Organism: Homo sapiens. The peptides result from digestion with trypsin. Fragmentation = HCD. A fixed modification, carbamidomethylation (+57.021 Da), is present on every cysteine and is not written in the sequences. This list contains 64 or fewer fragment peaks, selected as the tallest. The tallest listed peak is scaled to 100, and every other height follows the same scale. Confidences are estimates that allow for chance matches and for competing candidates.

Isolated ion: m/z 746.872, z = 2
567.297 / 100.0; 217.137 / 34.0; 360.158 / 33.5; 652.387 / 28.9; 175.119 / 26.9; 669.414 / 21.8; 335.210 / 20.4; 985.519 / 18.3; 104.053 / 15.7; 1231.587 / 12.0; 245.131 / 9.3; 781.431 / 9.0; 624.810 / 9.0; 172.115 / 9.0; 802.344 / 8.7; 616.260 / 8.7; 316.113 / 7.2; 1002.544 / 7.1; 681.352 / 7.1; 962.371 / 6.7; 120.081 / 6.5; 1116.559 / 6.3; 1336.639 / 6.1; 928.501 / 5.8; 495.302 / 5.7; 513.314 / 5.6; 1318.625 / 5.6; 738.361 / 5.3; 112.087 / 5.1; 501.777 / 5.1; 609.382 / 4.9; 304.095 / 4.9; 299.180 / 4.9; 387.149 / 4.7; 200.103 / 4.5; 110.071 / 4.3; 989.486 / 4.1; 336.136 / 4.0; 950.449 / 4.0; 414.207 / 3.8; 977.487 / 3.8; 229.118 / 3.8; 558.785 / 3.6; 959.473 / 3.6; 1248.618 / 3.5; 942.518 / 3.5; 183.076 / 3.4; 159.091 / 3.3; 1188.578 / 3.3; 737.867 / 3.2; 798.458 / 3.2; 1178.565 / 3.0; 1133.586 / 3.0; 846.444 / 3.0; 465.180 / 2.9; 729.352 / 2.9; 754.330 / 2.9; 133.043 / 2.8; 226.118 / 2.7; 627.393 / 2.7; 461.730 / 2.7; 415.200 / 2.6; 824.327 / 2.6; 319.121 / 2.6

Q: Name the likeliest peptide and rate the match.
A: MLDMGFEPQIRR (prob. 0.99)

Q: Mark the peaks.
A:
104.053	M immonium
112.087	R-NH3 immonium
120.081	F immonium
175.119	y1
217.137	a2
226.118	internal PQ
229.118	internal LD
245.131	b2
304.095	internal DMG
336.136	internal MGF
360.158	b3
465.180	internal MGFE
495.302	internal PQIR
501.777	y8++
558.785	y9-NH3++
567.297	y9++
624.810	y10++
652.387	y5-NH3
669.414	y5
681.352	y11++
737.867	prec-H2O++
738.361	prec-NH3++
781.431	y6-NH3
798.458	y6
824.327	b7
928.501	y7-NH3
985.519	y8-NH3
1002.544	y8
1116.559	y9-NH3
1133.586	y9
1231.587	y10-NH3
1248.618	y10
1318.625	b11

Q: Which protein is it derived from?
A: ATP-dependent RNA helicase DDX3X (DDX3X, O00571), residues 352 to 363 (shared; other genes: 1).

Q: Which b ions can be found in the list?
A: b2, b3, b7 and b11.